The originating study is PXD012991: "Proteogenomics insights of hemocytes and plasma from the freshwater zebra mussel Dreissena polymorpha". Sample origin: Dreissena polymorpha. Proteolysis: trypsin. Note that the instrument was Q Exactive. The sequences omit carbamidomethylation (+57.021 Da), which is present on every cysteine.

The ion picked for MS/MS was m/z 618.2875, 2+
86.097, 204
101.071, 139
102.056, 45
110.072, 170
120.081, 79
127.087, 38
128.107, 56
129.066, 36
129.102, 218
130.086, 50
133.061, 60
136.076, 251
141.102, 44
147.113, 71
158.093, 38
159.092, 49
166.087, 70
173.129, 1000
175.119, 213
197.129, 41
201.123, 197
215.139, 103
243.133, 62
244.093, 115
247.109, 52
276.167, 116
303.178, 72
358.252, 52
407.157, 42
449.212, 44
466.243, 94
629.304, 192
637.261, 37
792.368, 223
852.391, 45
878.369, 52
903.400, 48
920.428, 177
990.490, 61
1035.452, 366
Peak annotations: 175.119 is y1 +R | 303.178 is y3 +GA | 466.243 is y4 +Y | 629.304 is y5 +Y | 792.368 is y6 +Y | 920.428 is y7 +Q | 1035.452 is y8 +D | 201.123 is b2 +TV | 158.093 is y1-NH3 | 449.212 is y4-NH3 | 903.400 is y7-NH3 | 173.129 is a2 | 129.066 is GA internal | 244.093 is DQ internal | 407.157 is DQY internal | 101.071 is imm Q | 136.076 is imm Y
Shortlist:
#1 TVDQYYYGAR [0.99]
Modified residues: none | Monoisotopic mass: 1234.5619 Da | Precursor mass error: -1.1 ppm | Backbone bonds with an ion: 7 of 9 | Species: Dreissena polymorpha